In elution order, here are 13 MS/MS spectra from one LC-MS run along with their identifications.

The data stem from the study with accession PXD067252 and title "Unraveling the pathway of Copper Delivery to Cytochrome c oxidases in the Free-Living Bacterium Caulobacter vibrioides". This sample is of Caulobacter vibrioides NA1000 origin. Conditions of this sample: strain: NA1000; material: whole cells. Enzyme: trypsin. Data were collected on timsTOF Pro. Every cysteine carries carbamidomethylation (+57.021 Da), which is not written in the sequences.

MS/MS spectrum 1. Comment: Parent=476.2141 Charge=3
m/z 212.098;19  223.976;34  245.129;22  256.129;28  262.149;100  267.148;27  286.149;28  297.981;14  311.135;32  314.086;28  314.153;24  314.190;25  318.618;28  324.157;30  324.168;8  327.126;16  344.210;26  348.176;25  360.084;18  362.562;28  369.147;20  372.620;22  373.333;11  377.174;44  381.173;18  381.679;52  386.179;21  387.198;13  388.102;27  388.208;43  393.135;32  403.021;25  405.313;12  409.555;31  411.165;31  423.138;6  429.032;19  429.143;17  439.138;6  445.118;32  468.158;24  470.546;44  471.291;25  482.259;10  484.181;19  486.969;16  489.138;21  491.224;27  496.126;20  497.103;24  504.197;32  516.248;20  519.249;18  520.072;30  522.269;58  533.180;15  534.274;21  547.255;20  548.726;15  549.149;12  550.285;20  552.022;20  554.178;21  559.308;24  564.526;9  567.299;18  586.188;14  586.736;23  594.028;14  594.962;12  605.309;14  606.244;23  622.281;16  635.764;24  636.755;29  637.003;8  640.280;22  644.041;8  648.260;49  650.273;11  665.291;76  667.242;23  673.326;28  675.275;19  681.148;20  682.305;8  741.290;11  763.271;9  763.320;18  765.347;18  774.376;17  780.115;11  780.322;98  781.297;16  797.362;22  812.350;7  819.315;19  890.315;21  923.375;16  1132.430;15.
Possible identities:
1. RETYDDNRDSR: 99%
PTMs: none
Calculated mass: 1425.6233 Da
Mass error: -2.0 ppm
Cleavages seen: 8 of 10
From protein: TonB-dependent outer membrane receptor (CCNA_01034, A0A0H3C8G9)
Species: Caulobacter vibrioides
Marked peaks:
y2+	262.149
y3+	377.174
y4++	267.148
y5++	324.168
y6++	381.679
y10++	635.764
b2+	286.149
b3+	387.198
b5+	665.291
b6+	780.322
y2-NH3+	245.129
y4-NH3+	516.248
b5-NH3+	648.260
precursor-NH3+++	470.546
internal DNR	386.179

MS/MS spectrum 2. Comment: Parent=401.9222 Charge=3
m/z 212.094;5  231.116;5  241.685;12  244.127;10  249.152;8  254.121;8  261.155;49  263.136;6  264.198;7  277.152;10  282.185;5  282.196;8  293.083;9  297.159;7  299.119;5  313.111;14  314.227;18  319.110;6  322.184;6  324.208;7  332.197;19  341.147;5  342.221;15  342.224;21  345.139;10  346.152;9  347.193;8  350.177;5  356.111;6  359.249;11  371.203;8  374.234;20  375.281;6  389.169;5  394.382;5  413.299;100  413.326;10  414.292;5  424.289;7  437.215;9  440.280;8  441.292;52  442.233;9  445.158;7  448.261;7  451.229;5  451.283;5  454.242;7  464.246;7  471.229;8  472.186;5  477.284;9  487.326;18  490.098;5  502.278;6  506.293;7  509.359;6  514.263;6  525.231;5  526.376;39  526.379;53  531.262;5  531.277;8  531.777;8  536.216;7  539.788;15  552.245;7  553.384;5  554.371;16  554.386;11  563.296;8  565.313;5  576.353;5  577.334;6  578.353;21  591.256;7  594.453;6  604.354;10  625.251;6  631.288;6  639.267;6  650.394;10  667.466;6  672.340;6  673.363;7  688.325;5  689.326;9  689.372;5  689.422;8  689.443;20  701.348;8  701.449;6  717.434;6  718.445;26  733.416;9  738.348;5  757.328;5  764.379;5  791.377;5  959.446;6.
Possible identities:
1. RKGVIYIINK: 99%
PTMs: none
Calculated mass: 1202.7499 Da
Mass error: -4.3 ppm
Cleavages seen: 6 of 9
From protein: Large ribosomal subunit protein bL36 (rpmJ, B8H4S1)
Species: Caulobacter vibrioides
Marked peaks:
y2+	261.155
y3+	374.234
y4+	487.326
y5+	650.394
b3+	342.224
b4+	441.292
b5+	554.371
b6+	717.434
y2-NH3+	244.127
b3-H2O+	324.208
a3+	314.227
a4+	413.299
a5+	526.379
a6+	689.443

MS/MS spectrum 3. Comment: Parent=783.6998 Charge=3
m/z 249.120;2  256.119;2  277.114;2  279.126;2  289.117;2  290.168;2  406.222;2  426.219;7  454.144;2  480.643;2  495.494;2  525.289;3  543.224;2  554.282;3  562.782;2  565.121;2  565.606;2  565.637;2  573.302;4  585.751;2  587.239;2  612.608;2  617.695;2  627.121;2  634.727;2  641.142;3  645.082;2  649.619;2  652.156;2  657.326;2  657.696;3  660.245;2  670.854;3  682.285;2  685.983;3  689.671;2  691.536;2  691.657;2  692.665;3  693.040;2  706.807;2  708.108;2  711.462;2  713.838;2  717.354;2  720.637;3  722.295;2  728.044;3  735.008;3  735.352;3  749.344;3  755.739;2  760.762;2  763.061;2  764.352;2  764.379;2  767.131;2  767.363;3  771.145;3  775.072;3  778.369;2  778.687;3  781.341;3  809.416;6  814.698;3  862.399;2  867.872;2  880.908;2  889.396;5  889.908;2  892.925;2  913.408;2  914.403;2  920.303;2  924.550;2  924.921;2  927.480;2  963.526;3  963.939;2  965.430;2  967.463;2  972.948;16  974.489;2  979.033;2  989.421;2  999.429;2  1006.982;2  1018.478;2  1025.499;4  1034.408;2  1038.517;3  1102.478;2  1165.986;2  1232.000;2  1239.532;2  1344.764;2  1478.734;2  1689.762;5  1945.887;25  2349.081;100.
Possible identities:
1. FEKPASYTGEDSVEFHVHGGR: 90%
PTMs: none
Calculated mass: 2348.0822 Da
Mass error: -2.0 ppm
Cleavages seen: 8 of 20
From protein: tRNA modification GTPase MnmE (mnmE, B8GW34)
Species: Caulobacter vibrioides
Marked peaks:
y4+	426.219
y5+	525.289
y7+	809.416
y10++	562.782
y15+	1689.762
y18++	972.948
b2+	277.114
b5+	573.302
y18-H2O++	963.939
a2+	249.120
precursor+	2349.081

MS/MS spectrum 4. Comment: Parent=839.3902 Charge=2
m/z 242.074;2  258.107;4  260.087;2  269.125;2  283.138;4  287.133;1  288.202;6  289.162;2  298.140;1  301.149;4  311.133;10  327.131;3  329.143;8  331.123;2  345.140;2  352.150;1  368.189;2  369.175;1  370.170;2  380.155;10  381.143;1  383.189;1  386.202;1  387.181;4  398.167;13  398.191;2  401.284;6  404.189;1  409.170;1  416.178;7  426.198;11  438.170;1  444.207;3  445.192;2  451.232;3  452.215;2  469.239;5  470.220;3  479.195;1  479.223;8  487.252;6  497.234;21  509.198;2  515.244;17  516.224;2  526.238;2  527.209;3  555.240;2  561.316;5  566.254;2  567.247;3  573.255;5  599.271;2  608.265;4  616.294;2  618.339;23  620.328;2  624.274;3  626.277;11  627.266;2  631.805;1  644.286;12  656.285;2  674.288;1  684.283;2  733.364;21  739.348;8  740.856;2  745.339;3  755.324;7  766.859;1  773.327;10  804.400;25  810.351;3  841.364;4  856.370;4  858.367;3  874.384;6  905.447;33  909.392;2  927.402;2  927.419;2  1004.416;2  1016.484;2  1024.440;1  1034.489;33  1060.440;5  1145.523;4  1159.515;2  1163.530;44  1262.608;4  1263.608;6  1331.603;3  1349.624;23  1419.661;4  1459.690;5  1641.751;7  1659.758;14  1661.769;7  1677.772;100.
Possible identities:
1. EAGASVEETADGCIIR: 99%
PTMs: only the fixed ones
Calculated mass: 1676.7676 Da
Mass error: -1.0 ppm
Cleavages seen: 13 of 15
From protein: UDP-N-acetylglucosamine 1-carboxyvinyltransferase (murA, B8GZB1)
Species: Caulobacter vibrioides
Marked peaks:
y2+	288.202
y3+	401.284
y4+	561.316
y5+	618.339
y6+	733.364
y7+	804.400
y8+	905.447
y9+	1034.489
y10+	1163.530
y11+	1262.608
y11++	631.805
y12+	1349.624
y14++	739.348
b3+	258.107
b4+	329.143
b5+	416.178
b6+	515.244
b7+	644.286
b8+	773.327
b11+	1060.440
y9-H2O+	1016.484
y10-H2O+	1145.523
y14-H2O+	1459.690
b4-H2O+	311.133
b5-H2O+	398.167
b6-H2O+	497.234
b7-H2O+	626.277
b8-H2O+	755.324
b9-H2O+	856.370
b10-H2O+	927.402
a4+	301.149
a6+	487.252
a7+	616.294
precursor+	1677.772
internal AGAS	287.133
internal TADG	345.140
internal SVEE	445.192
Probable co-eluting peptide: DSGAPVNTQWGYDNR (2+), giving b3+ 260.087, y2+ 289.162, b4+ 331.123, y3+ 404.189, y4+ 567.247, y5+ 624.274, y6+ 810.351

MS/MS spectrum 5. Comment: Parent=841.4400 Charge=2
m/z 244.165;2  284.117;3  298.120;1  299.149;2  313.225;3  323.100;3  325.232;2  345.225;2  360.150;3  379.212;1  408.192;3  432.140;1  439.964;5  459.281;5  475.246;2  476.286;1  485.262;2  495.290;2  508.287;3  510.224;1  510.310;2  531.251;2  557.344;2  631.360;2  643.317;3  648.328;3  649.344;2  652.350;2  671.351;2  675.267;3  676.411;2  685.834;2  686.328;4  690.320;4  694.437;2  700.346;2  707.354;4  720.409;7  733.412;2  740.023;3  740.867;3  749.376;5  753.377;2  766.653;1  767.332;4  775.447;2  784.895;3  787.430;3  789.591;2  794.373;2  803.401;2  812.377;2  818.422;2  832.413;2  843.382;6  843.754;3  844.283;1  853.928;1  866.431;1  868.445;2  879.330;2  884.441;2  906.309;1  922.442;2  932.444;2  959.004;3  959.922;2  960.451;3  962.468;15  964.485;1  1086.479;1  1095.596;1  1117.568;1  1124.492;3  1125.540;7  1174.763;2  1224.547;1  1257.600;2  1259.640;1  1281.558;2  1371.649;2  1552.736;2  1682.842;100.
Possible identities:
1. LAKPFYPGATTAMGTR: 90%
PTMs: none
Calculated mass: 1680.8658 Da
Mass error: -0.2 ppm
Cleavages seen: 5 of 15
From protein: NADH-ubiquinone oxidoreductase (CCNA_03538, A0A0H3CF78)
Species: Caulobacter vibrioides
Marked peaks:
y10+	962.468
y11+	1125.540
y14++	749.376
y15++	784.895
b3+	313.225
b5+	557.344
b6+	720.409
y14-NH3++	740.867

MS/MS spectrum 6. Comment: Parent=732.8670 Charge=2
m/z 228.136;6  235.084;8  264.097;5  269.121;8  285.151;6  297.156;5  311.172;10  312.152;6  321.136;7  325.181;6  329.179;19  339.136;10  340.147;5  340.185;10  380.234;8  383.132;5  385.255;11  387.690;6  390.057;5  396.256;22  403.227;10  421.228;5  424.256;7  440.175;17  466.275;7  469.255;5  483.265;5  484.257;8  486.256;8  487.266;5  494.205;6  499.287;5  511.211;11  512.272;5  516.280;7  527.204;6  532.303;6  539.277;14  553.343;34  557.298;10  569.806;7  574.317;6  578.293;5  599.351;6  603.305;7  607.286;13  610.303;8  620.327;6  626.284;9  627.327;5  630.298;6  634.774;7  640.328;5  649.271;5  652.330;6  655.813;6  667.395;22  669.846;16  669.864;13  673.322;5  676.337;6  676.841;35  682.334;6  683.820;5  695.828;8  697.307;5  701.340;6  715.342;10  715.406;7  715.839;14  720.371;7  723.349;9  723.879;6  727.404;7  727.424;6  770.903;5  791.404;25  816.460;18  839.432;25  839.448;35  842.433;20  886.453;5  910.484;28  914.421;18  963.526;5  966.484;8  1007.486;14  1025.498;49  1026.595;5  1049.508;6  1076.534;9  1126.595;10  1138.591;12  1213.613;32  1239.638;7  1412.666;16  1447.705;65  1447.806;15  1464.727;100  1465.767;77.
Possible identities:
1. NHSYFTALQVER: 90%
PTMs: none
Calculated mass: 1463.7157 Da
Mass error: +2.5 ppm
Cleavages seen: 6 of 11
From protein: Lipoprotein releasing system transmembrane protein lolE (CCNA_02007, A0A0H3C9A2)
Species: Caulobacter vibrioides
Marked peaks:
y3+	403.227
y6+	715.406
y7+	816.460
y8+	963.526
y9+	1126.595
y10+	1213.613
b3+	339.136
b5+	649.271
b2-NH3+	235.084
b3-H2O+	321.136
precursor+	1464.727

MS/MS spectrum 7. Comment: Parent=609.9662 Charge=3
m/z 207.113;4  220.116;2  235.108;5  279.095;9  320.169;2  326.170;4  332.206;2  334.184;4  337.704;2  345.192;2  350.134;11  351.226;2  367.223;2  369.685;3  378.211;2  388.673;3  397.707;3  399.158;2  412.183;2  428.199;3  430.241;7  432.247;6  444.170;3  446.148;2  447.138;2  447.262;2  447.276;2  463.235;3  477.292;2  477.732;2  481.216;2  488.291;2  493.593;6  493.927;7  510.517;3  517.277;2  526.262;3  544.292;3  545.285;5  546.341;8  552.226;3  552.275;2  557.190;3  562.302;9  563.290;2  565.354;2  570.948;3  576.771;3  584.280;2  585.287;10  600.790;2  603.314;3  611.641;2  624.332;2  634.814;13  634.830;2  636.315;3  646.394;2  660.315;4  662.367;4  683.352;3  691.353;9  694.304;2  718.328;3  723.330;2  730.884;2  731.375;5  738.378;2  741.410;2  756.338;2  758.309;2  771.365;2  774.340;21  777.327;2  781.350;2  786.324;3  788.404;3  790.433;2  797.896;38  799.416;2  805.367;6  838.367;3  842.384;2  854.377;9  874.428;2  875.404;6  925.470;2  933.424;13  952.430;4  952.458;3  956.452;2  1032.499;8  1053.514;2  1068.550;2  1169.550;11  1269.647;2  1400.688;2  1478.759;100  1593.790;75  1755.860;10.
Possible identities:
1. AYDPLVHVQSDDEIAR: 99%
PTMs: none
Calculated mass: 1826.8799 Da
Mass error: -1.7 ppm
Cleavages seen: 11 of 15
From protein: Tryptophan halogenase superfamily protein (CCNA_01831, A0A0H3C7I5)
Species: Caulobacter vibrioides
Marked peaks:
y4+	488.291
y5+	603.314
y6+	718.328
y7+	805.367
y8+	933.424
y9+	1032.499
y10+	1169.550
y10++	585.287
y11++	634.814
y12++	691.353
y13+	1478.759
y13+++	493.593
y14+	1593.790
b2+	235.108
b3+	350.134
y10-NH3++	576.771
y13-H2O++	730.884
y13-NH3++	731.375
y14-H2O++	788.404
a2+	207.113
internal YD	279.095
internal DPL	326.170
internal SDDE	447.138
internal PLVHV	546.341
y13+++ iso1	493.927

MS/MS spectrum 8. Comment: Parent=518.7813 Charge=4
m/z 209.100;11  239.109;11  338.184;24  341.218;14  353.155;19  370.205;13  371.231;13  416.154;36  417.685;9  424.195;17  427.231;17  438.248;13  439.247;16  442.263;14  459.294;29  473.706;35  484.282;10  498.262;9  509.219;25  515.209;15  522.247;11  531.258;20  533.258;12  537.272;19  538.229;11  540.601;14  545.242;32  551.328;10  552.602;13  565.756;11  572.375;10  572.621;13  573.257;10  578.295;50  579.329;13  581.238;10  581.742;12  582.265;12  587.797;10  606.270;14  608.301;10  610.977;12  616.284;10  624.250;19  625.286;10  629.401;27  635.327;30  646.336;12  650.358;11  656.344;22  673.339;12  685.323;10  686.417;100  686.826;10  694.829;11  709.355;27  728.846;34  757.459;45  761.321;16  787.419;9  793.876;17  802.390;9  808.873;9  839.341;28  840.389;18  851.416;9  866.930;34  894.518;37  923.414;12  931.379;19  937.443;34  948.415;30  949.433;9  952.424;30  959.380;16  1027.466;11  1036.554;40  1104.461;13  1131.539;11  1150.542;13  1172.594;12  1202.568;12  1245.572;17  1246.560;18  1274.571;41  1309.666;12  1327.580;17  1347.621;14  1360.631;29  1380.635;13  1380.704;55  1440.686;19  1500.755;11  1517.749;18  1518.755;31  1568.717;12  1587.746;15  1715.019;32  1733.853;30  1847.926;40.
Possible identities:
1. ILINTHAHYDHAGGLAQLK: 99%
PTMs: none
Calculated mass: 2071.0963 Da
Mass error: -0.1 ppm
Cleavages seen: 11 of 18
From protein: Beta-lactamase, type II (CCNA_02223, A0A0H3C8I8)
Species: Caulobacter vibrioides
Marked peaks:
y4+	459.294
y5+	572.375
y6+	629.401
y7+	686.417
y8+	757.459
y9+	894.518
y11+	1172.594
y12+	1309.666
y13+	1380.704
y14+	1517.749
y16++	866.930
y16+++	578.295
b14+	1500.755
y3-NH3+	371.231
y4-NH3+	442.263
y9-NH3++	439.247
y12-H2O++	646.336
b12-NH3++	685.323
precursor++	1036.554
internal LIN	341.218
internal NTH	353.155
internal HYD	416.154
internal NTHA	424.195
y14+ iso1	1518.755

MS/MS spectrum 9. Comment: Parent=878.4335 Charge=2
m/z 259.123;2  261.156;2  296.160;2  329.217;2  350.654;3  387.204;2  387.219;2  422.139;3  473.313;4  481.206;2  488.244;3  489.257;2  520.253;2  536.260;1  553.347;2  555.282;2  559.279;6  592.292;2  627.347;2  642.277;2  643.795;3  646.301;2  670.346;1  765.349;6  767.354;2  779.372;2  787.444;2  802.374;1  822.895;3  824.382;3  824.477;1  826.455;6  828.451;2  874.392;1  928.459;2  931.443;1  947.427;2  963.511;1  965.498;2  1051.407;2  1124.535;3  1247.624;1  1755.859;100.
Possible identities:
1. LIFVCCHPAVAPESR: 90%
PTMs: only the fixed ones
Calculated mass: 1754.8596 Da
Mass error: -4.1 ppm
Cleavages seen: 6 of 14
From protein: RNA polymerase sigma factor (CCNA_00393, A0A0H3C6Q7)
Species: Caulobacter vibrioides
Marked peaks:
y4+	488.244
y5+	559.279
y8+	826.455
y9+	963.511
y11++	642.277
y13++	765.349
b4+	473.313
precursor+	1755.859

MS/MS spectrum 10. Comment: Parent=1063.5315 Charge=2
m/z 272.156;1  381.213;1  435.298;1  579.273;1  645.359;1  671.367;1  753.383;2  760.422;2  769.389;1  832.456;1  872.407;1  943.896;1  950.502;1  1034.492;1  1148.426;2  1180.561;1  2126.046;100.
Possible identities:
1. VATLFIDADACPVKDEAYK: 90%
PTMs: only the fixed ones
Calculated mass: 2125.0402 Da
Mass error: +3.9 ppm
Cleavages seen: 5 of 18
From protein: UPF0178 protein CCNA_01273 (CCNA_01273, B8H4A1)
Species: Caulobacter vibrioides
Marked peaks:
y3+	381.213
y6+	753.383
y10+	1180.561
b3+	272.156
b7+	760.422
precursor+	2126.046

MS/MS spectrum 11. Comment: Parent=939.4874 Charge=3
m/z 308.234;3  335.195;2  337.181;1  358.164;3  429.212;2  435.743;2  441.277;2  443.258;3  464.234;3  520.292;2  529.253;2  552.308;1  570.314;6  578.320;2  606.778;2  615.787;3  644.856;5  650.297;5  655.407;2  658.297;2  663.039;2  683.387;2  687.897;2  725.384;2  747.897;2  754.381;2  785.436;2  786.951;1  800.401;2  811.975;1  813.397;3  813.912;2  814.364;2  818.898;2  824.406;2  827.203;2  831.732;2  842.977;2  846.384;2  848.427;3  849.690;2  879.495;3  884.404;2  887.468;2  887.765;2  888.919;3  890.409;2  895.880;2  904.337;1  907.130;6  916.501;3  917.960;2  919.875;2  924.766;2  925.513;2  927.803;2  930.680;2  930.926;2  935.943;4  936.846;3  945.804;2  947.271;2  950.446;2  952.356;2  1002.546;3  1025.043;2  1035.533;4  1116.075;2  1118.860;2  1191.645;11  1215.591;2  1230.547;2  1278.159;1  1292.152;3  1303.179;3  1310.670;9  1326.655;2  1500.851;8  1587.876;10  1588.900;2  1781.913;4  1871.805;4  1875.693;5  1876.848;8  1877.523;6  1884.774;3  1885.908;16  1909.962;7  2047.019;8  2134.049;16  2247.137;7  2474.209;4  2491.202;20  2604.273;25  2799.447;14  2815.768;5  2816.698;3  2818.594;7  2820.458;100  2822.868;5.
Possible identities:
1. VLIDELSHQRPLVSPFTAYGEETSK: 99%
PTMs: none
Calculated mass: 2815.4392 Da
Mass error: +0.4 ppm
Cleavages seen: 20 of 24
From protein: Phosphoenolpyruvate carboxylase (ppc, Q9A871)
Species: Caulobacter vibrioides
Marked peaks:
y3+	335.195
y4+	464.234
y6+	650.297
y8+	884.404
y15++	813.397
y16+	1781.913
y17+	1909.962
y18+	2047.019
y19+	2134.049
y20+	2247.137
y22+	2491.202
y23+	2604.273
b4+	441.277
b5+	570.314
b6+	683.387
b9+	1035.533
b10+	1191.645
b11++	644.856
b13+	1500.851
b14+	1587.876
b15++	842.977
b16++	916.501
b18++	1002.546
b23++	1292.152
y11-NH3++	606.778
y22-NH3+	2474.209
b3-H2O+	308.234
b5-H2O+	552.308
b14-H2O++	785.436
b24-H2O++	1326.655

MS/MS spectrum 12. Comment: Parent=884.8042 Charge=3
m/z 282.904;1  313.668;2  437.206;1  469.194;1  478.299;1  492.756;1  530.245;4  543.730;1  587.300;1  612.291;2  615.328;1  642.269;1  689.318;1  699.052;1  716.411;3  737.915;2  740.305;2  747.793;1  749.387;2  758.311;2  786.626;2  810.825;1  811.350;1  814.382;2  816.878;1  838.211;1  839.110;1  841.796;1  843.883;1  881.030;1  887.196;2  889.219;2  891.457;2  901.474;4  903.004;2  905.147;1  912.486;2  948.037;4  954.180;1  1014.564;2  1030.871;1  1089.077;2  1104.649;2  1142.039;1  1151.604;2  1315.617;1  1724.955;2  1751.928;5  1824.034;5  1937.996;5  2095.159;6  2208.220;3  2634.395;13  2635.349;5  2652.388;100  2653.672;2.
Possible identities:
1. EADEIEAAVHIPLLHIADPTGEAIK: 90%
PTMs: none
Calculated mass: 2651.3806 Da
Mass error: +3.8 ppm
Cleavages seen: 10 of 24
From protein: Aspartate racemase (CCNA_03387, A0A0H3CBG5)
Species: Caulobacter vibrioides
Marked peaks:
y9+	901.474
y10+	1014.564
y11+	1151.604
y14++	737.915
y16+	1724.955
y17+	1824.034
y18++	948.037
y20+	2095.159
y21+	2208.220
b7+	758.311
b16+	1751.928
b18+	1937.996
b7-H2O+	740.305
b8-H2O+	811.350
precursor+	2652.388

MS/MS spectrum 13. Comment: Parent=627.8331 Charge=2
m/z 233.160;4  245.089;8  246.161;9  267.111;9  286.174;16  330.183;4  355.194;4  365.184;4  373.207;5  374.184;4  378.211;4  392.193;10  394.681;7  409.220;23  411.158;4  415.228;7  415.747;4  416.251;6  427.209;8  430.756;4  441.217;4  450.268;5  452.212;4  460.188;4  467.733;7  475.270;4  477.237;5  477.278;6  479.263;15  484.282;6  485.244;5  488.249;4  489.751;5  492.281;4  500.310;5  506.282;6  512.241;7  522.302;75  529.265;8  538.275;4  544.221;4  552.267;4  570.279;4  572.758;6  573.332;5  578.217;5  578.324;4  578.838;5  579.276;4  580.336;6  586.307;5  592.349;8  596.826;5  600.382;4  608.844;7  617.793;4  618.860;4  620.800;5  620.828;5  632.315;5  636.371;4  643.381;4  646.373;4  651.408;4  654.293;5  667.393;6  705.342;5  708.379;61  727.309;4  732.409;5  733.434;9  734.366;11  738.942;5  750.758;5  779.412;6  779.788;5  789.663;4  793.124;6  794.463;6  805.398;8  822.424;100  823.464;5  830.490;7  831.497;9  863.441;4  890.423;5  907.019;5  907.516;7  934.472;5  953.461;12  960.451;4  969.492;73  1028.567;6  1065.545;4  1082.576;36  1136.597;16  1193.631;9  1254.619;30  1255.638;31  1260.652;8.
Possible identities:
1. TALFNWLYAR: 99%
PTMs: none
Calculated mass: 1253.6557 Da
Mass error: -3.2 ppm
Cleavages seen: 7 of 9
From protein: Glutamate--tRNA ligase (gltX, Q9A721)
Species: Caulobacter vibrioides
Marked peaks:
y2+	246.161
y3+	409.220
y4+	522.302
y5+	708.379
y6+	822.424
y7+	969.492
y7++	485.244
y8+	1082.576
b3+	286.174
y3-NH3+	392.193
y6-NH3+	805.398
y8-NH3+	1065.545
y9-NH3+	1136.597
b4-H2O+	415.228